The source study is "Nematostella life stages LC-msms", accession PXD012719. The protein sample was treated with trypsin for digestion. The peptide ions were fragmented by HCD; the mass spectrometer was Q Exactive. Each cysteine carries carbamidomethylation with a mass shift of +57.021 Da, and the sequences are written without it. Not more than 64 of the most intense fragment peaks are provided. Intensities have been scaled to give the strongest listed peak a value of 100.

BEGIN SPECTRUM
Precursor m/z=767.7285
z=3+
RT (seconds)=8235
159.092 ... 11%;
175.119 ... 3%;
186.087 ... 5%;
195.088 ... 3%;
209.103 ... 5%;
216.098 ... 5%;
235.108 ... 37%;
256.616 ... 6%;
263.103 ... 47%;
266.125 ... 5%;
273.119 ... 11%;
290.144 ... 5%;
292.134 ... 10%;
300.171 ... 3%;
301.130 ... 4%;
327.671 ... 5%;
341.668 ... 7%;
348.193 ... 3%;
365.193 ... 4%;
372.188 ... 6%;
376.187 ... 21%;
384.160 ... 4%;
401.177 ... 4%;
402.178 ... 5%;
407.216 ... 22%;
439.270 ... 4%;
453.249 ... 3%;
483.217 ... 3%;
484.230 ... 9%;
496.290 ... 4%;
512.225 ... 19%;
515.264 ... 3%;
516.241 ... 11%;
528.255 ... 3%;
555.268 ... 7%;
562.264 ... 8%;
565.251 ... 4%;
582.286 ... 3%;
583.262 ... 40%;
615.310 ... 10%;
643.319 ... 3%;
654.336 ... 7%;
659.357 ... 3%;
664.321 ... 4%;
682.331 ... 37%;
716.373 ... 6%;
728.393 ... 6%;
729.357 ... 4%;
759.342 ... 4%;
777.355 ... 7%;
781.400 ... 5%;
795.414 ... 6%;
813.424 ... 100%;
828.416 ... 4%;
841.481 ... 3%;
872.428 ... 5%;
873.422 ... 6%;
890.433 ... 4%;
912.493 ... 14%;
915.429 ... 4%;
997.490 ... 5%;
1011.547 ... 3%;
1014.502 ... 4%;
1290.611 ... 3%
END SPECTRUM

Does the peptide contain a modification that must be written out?
None to report.

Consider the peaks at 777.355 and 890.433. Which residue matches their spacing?
Observed 113.078, residue mass 113.084, matched to leucine or isoleucine (L/I).

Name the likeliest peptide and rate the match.
DFIWNTLQSGQVVPGYGHAVL (high)

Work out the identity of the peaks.
159.092 is imm. W; 186.087 is internal GQ; 195.088 is internal GH; 209.103 is internal HA; 216.098 is internal NT; 235.108 is a2; 263.103 is b2; 266.125 is internal GHA; 273.119 is internal QSG; 300.171 is internal IW; 301.130 is internal WN; 348.193 is a3; 365.193 is internal GHAV; 372.188 is internal SGQV; 376.187 is b3; 401.177 is internal QSGQ; 402.178 is internal WNT; 407.216 is y8²⁺; 439.270 is y4; 496.290 is y5; 512.225 is internal PGYGH; 515.264 is internal IWNT; 562.264 is b4; 583.262 is internal PGYGHA; 659.357 is y6; 716.373 is y7; 759.342 is b6-H2O; 777.355 is b6; 813.424 is y8; 872.428 is b7-H2O; 873.422 is b7-NH3; 890.433 is b7; 912.493 is y9; 1290.611 is b11

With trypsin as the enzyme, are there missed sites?
Zero.

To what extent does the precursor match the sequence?
A theoretical m/z of 767.7269 puts the error at +2.0 ppm.

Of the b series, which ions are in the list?
b2, b3, b4, b6, b7 and b11.